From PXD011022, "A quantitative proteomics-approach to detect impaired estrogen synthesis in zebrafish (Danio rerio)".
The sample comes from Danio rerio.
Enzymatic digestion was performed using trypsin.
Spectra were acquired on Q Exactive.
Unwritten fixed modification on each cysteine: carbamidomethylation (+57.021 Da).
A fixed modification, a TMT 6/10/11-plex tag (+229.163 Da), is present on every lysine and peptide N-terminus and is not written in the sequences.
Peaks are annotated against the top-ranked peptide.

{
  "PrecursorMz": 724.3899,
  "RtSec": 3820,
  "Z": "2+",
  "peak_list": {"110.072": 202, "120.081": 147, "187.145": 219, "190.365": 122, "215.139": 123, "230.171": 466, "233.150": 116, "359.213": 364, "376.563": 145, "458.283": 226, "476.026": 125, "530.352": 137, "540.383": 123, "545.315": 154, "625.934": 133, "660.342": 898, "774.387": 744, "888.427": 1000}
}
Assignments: 888.427 b6; 660.342 b4; 774.387 b5; 230.171 whole tag; 359.213 b1; 458.283 b2; 545.315 b3; 215.139 y2-H2O; 233.150 y2
Top candidate: EVSDNNLTLTL
Estimated confidence: 99%
Elemental formula: C59[13C]4H107N14[15N]O23
Precursor mass error: -8.0 ppm
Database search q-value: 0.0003
Precursor neutral mass: 1446.765 Da